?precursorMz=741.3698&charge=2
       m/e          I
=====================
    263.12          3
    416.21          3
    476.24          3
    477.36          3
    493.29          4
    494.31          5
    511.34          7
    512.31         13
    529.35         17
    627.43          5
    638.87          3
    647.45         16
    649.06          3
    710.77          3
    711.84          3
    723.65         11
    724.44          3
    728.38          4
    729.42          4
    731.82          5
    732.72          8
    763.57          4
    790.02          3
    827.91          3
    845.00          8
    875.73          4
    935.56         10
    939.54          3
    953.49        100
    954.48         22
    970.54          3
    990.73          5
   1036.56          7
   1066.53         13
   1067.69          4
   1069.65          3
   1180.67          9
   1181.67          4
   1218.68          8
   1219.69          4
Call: STLNLPQTDFSMK
Chance of being right: 99%
Alternatives: nothing close
Theoretical neutral mass: 1480.7232 Da
Explained intensity: 69%
Bonds covered: 7 of 12
Neutral mass: 1480.725 Da
Order taken from the database: S1-T2, P6-Q7, F10-K13
Labelled peaks: y5 = 627.43, y6 = 728.38, y8 = 953.49, y8 2+ = 477.36, y9 = 1066.53, y10 = 1180.67, y11 2+ = 647.45, b4 = 416.21, b5 = 529.35, b9 = 970.54, y4-H2O = 494.31, y8-H2O = 935.56, b5-H2O = 511.34, y4 or b5-NH3 = 512.31, y8 iso1 = 954.48, y9 iso1 = 1067.69, y10 iso1 = 1181.67

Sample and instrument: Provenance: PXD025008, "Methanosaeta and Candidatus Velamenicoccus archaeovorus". Conditions of this sample: run type: fraction series; organism: Methanosaeta and Candidatus Velamenicoccus archaeovorus (enrichment culture); material: cells; medium: methanogenic medium with limonene as carbon source; extract: 10 000 S pellet (10kS cells); fraction: gel slice 04. Protease used: trypsin. The measurements used LTQ Orbitrap Velos as the mass spectrometer and CID for fragmentation. Fragment m/z values are accurate only to about 0.5.